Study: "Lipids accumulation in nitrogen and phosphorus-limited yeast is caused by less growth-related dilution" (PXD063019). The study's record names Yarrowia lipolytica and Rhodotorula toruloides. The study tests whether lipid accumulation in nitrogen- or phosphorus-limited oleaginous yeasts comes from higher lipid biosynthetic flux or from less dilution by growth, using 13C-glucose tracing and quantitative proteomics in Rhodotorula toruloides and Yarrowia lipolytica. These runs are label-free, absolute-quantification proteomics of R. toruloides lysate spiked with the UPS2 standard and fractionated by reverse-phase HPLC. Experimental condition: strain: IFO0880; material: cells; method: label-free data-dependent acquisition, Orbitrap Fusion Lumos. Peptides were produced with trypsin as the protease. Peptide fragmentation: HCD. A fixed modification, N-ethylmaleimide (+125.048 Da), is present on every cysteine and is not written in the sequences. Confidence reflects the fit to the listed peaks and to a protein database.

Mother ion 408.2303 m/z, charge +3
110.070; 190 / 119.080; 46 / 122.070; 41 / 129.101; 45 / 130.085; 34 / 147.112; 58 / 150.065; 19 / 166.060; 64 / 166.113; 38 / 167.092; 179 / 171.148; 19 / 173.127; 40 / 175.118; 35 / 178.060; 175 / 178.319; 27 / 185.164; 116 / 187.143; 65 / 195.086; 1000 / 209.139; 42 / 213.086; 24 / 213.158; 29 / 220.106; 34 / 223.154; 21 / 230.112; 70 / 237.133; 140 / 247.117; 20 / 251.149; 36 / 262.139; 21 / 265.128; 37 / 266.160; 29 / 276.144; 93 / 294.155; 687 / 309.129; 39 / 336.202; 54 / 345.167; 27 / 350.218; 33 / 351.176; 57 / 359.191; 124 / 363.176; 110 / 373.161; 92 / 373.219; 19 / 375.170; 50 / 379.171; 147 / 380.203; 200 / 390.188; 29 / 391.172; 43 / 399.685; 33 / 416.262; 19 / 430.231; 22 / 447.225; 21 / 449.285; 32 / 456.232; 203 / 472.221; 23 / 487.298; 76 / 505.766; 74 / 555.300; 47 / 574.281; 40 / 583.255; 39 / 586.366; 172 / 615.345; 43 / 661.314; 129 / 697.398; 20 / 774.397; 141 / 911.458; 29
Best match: LVVHLSGSAPDK (high)
PTMs: none | Precursor error: -2.2 ppm | Bond coverage: 10 of 11 | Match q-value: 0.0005 | Observed mass: 1221.669 Da | Order taken from the database: G7-S8
Peak assignments: y1 at 147.112, y2 at 262.139, y3 at 359.191, y4 at 430.231, y6 at 574.281, y7 at 661.314, y8 at 774.397, y9 at 911.458, y9(2+) at 456.232, y10(2+) at 505.766, y11(2+) at 555.300, b2 at 213.158, b4 at 449.285, y1-18 at 129.101, y1-17 at 130.085, y9-18(2+) at 447.225, a2 at 185.164, int(VVH) at 336.202, int(VHL) at 350.218, immonium H at 110.070